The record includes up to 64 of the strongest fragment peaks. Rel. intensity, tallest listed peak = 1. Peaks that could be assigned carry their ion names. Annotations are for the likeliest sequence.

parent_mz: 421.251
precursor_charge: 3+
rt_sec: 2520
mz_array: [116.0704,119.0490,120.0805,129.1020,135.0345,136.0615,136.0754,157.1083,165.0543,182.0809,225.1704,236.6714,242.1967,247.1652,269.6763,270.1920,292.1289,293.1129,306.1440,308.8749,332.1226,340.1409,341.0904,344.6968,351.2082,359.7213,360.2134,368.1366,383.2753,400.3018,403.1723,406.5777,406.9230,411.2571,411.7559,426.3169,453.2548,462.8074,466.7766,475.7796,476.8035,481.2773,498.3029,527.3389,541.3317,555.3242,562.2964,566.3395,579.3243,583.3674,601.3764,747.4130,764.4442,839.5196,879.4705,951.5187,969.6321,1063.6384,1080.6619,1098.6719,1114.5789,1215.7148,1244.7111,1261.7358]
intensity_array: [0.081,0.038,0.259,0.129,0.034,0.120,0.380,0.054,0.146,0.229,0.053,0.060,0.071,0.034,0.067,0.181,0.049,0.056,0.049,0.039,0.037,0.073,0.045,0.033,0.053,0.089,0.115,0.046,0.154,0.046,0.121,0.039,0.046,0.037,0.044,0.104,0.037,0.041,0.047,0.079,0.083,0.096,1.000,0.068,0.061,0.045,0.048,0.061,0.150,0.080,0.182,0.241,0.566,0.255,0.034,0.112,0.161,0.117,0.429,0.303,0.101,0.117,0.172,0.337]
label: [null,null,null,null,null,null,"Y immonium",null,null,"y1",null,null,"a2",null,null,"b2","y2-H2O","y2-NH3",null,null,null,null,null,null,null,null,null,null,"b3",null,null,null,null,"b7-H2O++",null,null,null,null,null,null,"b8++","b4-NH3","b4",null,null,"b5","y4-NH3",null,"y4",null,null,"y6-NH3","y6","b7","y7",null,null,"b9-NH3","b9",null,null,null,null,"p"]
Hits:
1) RILDGKRIQY, 0.99
Chemical formula: C56H96N18O15
Monoisotopic mass: 1260.7303 Da
Share of listed intensity explained: 55%
Bonds covered: 8 of 9
Source protein: SH3 domain-binding glutamic acid-rich-like protein 3 (SH3BGRL3, Q9H299)
Residues: 26-35
Organism: Homo sapiens
Stretches of unproven order: R1-I2

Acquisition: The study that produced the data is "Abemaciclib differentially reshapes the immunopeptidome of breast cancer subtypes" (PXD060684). This sample is of Homo sapiens origin. Sample details: strain: CAMA-1; material: cell line; health: breast adenocarcinoma (HR+); treatment: abemaciclib. The peptides went into the measurement without being digested by a protease. MS used: LTQ FT.